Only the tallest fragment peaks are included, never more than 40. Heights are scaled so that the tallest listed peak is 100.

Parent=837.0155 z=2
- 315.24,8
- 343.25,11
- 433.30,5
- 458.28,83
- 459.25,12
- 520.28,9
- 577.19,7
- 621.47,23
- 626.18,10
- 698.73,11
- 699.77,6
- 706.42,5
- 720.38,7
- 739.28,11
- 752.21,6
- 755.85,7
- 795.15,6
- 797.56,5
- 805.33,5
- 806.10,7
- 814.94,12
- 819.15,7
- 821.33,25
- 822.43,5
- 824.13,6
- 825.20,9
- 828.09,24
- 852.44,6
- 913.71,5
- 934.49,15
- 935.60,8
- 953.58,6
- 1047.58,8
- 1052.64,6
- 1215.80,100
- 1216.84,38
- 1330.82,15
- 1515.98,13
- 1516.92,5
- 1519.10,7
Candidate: [+229.1629]-IDPALLTVTSGK[+229.1629]
Estimated confidence: confident, 99%
Close rivals: n/a
Modified residues: a TMT 6/10/11-plex tag on the N-terminus and a TMT 6/10/11-plex tag on K12
Formula: C70[13C]8H135N15[15N]2O22
Calculated monoisotopic mass: 1672.0177 Da
Precursor error: -0.7 ppm
Protein: Natural cytotoxicity triggering receptor 3 ligand 1 (NCR3LG1, Q68D85)
Residues: 385-396
Observed mass: 1672.016 Da
Residues the ladder does not order: P3-A4, G11-K12
Matched peaks:
a1: 315.24
b1: 343.25
y2: 433.30
b2: 458.28
b2 13C: 459.25
y3: 520.28
y4: 621.47
b4: 626.18
y5: 720.38
b5: 739.28
y6: 821.33
y6 13C: 822.43
prec-H2O++: 828.09
b6: 852.44
y7: 934.49
b7: 953.58
y8: 1047.58
b8: 1052.64
y10: 1215.80
y10 13C: 1216.84
y11: 1330.82

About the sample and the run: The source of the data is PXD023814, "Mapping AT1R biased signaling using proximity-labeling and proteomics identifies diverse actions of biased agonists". Organism of origin: Homo sapiens. Conditions of this sample: material: cells (streptavidin-enriched proximity-labeled proteins); genotype: doxycycline-inducible AT1R-APEX overexpression; extract: biotin-streptavidin enrichment; method: TMT multiplexed labeling, Orbitrap. For digestion, trypsin was used. How were the ions fragmented? By CID. Fragments were measured at unit resolution, so match them within 0.5 m/z.